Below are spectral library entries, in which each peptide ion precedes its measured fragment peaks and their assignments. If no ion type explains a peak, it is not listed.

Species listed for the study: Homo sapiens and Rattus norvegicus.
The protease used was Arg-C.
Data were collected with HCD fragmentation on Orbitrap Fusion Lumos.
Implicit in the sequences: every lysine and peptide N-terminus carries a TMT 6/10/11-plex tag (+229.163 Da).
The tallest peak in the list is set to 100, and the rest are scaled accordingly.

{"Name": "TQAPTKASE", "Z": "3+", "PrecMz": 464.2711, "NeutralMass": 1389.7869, "ms2": [[148.059, 27, "y1"], [217.082, 7, "y2-H2O"], [230.170, 65, "intact tag"], [235.092, 24, "y2"], [303.222, 7, "a1"], [331.218, 28, "b1"], [459.278, 100, "b2"], [502.321, 24, "a3"], [530.317, 72, "b3"], [534.339, 9, "b6-H2O++"], [543.342, 41, "b6++"], [556.366, 7, "int. PTK"], [578.860, 25, "b7++"], [622.376, 9, "b8++"], [663.390, 13, "y4"], [764.440, 11, "y5"], [843.482, 7, "y6-H2O"], [861.493, 15, "y6"]]}
Confidence: 99%

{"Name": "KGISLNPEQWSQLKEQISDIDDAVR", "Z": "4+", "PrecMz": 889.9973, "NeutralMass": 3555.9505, "ms2": [[159.092, 11, "imm W"], [175.119, 43, "y1"], [230.170, 58, "intact tag"], [322.729, 15, "b2++"], [345.225, 53, "y3"], [355.161, 18, "int. PEQ"], [379.273, 21, "b3++"], [422.788, 42, "b4++"], [460.253, 51, "y4"], [479.329, 21, "b5++"], [536.353, 100, "b6++"], [587.428, 10, "b1"], [644.455, 16, "b2"], [649.400, 37, "b8++"], [688.364, 49, "y6"], [713.431, 31, "b9++"], [757.534, 19, "b3"], [844.573, 15, "b4"], [973.527, 14, "y15++"], [1066.578, 24, "y16++"], [1071.701, 45, "b6"], [1131.580, 17, "y10"], [1243.630, 20, "y19++"], [1260.604, 12, "y11"]]}
Confidence: 99%

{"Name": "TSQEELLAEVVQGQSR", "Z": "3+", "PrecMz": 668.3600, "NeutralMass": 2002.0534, "ms2": [[230.170, 41, "intact tag"], [447.231, 28, "y4"], [575.295, 26, "y5"], [674.354, 52, "y6"], [773.424, 36, "y7"], [804.396, 100, "b5"], [902.470, 29, "y8"], [917.486, 77, "b6"], [973.495, 31, "y9"], [1030.577, 17, "b7"]]}
Confidence: 99%

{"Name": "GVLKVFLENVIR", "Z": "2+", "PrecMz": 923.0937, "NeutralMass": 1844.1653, "ms2": [[158.092, 12, "y1-NH3"], [175.119, 54, "y1"], [230.170, 100, "intact tag"], [287.190, 31, "b1"], [358.266, 37, "a2"], [386.264, 44, "b2"], [471.352, 15, "a3"], [499.348, 30, "b3"], [501.314, 36, "y4"], [630.352, 15, "y5"], [729.962, 35, "b9++"], [856.615, 31, "b4"], [914.578, 35, "prec-NH3++"], [1344.860, 20, "b8"]]}
Confidence: 99%

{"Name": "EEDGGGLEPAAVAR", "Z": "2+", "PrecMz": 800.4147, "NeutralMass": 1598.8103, "ms2": [[175.118, 61, "y1"], [230.171, 100, "intact tag"], [240.134, 94, "int. PAA"], [331.220, 24, "a1"], [359.217, 25, "b1"], [488.263, 17, "b2"], [584.350, 90, "y6"], [603.290, 61, "b3"], [713.410, 18, "y7"], [774.351, 57, "b6"], [887.421, 45, "b7"], [997.550, 65, "y11"], [1016.488, 74, "b8"], [1112.566, 22, "y12"]]}
Confidence: 99%

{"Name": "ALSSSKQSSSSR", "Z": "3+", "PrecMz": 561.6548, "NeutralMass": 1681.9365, "ms2": [[158.091, 20, "y1-NH3"], [175.118, 59, "y1"], [230.170, 100, "intact tag"], [273.212, 18, "a1"], [301.205, 32, "b1"], [414.287, 23, "b2"], [501.319, 21, "b3"], [516.825, 19, "b6++"], [523.243, 13, "y5"], [555.649, 24, "prec-H2O+++"], [624.379, 17, "b8++"], [635.332, 17, "y10++"], [691.872, 21, "y11++"]]}
Confidence: 99%